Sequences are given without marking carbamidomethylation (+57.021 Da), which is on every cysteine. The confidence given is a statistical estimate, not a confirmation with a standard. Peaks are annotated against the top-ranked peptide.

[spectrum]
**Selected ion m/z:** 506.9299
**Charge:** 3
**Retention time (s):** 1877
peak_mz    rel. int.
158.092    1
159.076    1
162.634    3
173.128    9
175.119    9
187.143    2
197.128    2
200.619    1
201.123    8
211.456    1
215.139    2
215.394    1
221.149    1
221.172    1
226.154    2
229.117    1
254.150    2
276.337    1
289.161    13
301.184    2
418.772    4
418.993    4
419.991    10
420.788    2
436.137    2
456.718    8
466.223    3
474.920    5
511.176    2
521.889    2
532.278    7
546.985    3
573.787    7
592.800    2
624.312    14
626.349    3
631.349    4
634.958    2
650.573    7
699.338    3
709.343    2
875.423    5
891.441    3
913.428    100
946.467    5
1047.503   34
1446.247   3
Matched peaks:
175.119,y1 +R
289.161,y2 +N
532.278,y4 +KD
631.349,y5 +V
875.423,y7 +DE
946.467,y8 +A
1047.503,y9 +T
573.787,y10²⁺ +V
624.312,y11²⁺ +T
159.076,b2 +GT
158.092,y1-NH3
254.150,b3-H2O
626.349,b7-H2O
Interpretation: GTITVTADEVKDNR (firm, 99%)
Calculated mass: 1517.7686 Da
Protein: Copine-3 (LOC113095909, A0A6P6P8V8)

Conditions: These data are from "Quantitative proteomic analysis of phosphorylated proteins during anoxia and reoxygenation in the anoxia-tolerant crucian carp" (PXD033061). Species: Carassius carassius. Sample details: material: brain; extract: phosphopeptides (TiO2 enrichment). Enzyme: trypsin. Analysis was carried out on Q Exactive.